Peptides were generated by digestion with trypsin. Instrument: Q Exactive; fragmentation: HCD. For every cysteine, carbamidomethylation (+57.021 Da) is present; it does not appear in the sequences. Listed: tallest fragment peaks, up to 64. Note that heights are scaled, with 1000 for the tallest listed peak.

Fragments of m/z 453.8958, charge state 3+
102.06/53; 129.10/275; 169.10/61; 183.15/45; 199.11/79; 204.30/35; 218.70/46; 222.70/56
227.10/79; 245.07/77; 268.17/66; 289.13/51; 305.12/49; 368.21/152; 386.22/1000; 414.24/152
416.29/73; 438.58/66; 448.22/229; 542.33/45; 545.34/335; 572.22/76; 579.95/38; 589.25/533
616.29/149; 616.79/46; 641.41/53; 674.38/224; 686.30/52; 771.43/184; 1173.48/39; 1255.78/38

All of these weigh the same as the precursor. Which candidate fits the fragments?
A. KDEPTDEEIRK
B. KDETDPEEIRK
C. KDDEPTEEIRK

KDETDPEEIRK, option B. Ion matches (b and y): 5 for A, 8 for B and 5 for C.

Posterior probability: 99%
Ion assignments: imm E at 102.06, y1-H2O at 129.10, b2-NH3 at 227.10, int. DE at 245.07, y6++ at 386.22, y3 at 416.29, precursor-NH3+++ at 448.22, y4 at 545.34, b5-NH3 at 572.22, b5 at 589.25, y10++ at 616.29, y5 at 674.38, b6 at 686.30, y6 at 771.43